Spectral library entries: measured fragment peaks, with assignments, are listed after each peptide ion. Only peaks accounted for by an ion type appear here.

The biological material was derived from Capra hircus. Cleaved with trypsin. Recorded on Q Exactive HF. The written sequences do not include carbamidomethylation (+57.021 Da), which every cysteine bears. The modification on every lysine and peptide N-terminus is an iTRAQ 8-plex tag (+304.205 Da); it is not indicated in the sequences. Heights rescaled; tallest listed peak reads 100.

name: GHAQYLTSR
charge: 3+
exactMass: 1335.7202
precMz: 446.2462
x: [101.071, 110.071, 136.076, 158.093, 175.119, 250.147, 362.229, 476.286, 499.289, 570.329, 639.348, 750.391, 767.394]
height: [8, 100, 15, 7, 18, 36, 72, 16, 11, 7, 8, 8, 10]
ion: ["Imm-Q", "Imm-H", "Imm-Y", "y1-NH3", "y1", "b2++", "b1", "y4", "b2", "b3", "y5", "y6-NH3", "y6"]
Confidence: firm